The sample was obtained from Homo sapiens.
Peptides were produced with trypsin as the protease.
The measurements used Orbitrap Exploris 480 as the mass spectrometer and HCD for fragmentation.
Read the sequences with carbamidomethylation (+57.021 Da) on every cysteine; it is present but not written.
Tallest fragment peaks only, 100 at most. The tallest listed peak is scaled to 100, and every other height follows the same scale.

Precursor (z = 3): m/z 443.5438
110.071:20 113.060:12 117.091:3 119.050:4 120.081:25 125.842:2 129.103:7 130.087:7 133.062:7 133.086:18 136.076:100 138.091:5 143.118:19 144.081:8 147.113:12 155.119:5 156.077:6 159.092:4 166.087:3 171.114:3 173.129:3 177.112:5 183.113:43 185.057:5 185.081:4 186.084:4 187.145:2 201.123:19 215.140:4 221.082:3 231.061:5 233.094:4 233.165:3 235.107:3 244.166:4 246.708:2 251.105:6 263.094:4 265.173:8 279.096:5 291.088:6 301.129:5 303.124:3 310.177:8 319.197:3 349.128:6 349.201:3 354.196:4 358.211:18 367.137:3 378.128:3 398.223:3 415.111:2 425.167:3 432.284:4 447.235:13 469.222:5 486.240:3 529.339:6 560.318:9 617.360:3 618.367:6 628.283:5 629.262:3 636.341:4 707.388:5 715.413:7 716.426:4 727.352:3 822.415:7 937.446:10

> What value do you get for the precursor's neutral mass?
Neutral mass = 3 × (m/z − 1.00728) = 1327.610 Da.

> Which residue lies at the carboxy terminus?
Lysine [K].

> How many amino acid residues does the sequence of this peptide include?
Residue count: 10.

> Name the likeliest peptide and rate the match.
{"EVYDDFLHYK": "confident, 99%"}

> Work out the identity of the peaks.
ion	m/z
y1	147.113
y2	310.177
y3	447.235
y4	560.318
y5	707.388
y5²⁺	354.196
y6	822.415
y7	937.446
y7²⁺	469.222
y1-H2O	129.103
y1-NH3	130.087
a2	201.123
int DD	231.061
int YD-CO	251.105
int YD	279.096
int HY	301.129
int DDF	378.128
imm. H	110.071
imm. F	120.081
imm. Y	136.076